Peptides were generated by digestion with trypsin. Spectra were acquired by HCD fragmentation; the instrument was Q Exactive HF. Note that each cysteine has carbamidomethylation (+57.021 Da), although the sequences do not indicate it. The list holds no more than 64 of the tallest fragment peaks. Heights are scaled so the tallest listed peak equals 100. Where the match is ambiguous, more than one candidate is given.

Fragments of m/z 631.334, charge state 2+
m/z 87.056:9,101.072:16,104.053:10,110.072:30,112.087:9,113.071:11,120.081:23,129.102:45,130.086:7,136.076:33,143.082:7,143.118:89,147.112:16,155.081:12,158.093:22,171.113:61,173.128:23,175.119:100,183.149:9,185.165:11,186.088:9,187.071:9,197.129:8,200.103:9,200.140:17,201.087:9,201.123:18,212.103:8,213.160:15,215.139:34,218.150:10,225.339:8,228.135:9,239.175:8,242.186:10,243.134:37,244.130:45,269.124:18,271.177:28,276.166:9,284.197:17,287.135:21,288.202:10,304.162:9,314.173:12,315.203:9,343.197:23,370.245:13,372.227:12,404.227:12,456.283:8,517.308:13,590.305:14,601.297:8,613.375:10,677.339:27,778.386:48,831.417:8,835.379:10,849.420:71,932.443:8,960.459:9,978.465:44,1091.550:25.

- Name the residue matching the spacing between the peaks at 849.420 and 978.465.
  Gap: 129.045 | Match: glutamate (E) | Residue mass: 129.043

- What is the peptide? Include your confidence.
  AVLEATSWQTR [0.99]

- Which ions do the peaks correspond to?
  y1 175.119, a2 143.118, y7 849.420, b2 171.113, y6 778.386, y8 978.465, int LE 243.134, int LE-CO 215.139, y5 677.339, y9 1091.550, y1-NH3 158.093, b3 284.197, imm. Q 101.072, int VL 213.160, y4 590.305, int LEA 314.173, y3 404.227, int VL-CO 185.165, y8-H2O 960.459, int EA 201.087, y2 276.166, imm. R-NH3 112.087, y7-H2O 831.417

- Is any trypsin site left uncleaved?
  No.